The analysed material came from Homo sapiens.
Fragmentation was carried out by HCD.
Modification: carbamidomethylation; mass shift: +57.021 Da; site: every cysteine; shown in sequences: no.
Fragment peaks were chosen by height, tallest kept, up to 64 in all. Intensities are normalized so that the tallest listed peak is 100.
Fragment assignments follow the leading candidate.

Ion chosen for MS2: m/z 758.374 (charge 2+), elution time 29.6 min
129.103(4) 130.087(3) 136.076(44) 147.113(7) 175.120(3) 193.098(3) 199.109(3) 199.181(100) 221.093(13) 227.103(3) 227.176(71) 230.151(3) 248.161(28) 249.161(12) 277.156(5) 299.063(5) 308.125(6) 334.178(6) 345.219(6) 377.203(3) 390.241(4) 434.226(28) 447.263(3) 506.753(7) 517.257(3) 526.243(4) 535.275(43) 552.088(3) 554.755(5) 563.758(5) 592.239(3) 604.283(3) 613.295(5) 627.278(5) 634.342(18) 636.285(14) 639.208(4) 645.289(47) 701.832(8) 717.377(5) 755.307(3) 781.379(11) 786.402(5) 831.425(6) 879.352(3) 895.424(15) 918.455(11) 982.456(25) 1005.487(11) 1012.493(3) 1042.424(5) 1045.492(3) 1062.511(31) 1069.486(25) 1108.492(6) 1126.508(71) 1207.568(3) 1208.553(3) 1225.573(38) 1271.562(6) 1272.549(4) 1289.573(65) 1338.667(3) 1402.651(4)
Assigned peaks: 147.113 [y1+]; 248.161 [y2+]; 377.203 [y3+]; 434.226 [y4+]; 535.275 [y5+]; 634.342 [y6+]; 781.379 [y7+]; 895.424 [y8+]; 982.456 [y9+]; 1069.486 [y10+]; 1126.508 [y11+]; 563.758 [y11++]; 1289.573 [y12+]; 645.289 [y12++]; 1402.651 [y13+]; 701.832 [y13++]; 227.176 [b2+]; 390.241 [b3+]; 447.263 [b4+]; 129.103 [y1-H2O+]; 130.087 [y1-NH3+]; 230.151 [y2-H2O+]; 717.377 [y7-CH4SO+]; 831.425 [y8-CH4SO+]; 918.455 [y9-CH4SO+]; 1005.487 [y10-CH4SO+]; 526.243 [y10-H2O++]; 1062.511 [y11-CH4SO+]; 1108.492 [y11-H2O+]; 554.755 [y11-H2O++]; 1225.573 [y12-CH4SO+]; 1271.562 [y12-H2O+]; 1272.549 [y12-NH3+]; 613.295 [y12-CH4SO++]; 636.285 [y12-H2O++]; 1338.667 [y13-CH4SO+]; 199.181 [a2+]; 193.098 [internal YG-CO]; 221.093 [internal YG]; 249.161 [internal LY-CO]; 277.156 [internal LY]; 308.125 [internal YGS]; 334.178 [internal LYG]; 136.076 [immonium Y]
Putative peptide: ILYGSSNM(+15.99)VTGETK (99%)
Theoretical neutral mass: 1514.7287 Da
Share of listed intensity explained: 92%
Protein match: Synaptic vesicle membrane protein VAT-1 homolog-like (VAT1L, Q9HCJ6)
Location: 273-286
Organism: Homo sapiens
Order not shown by the fragments: none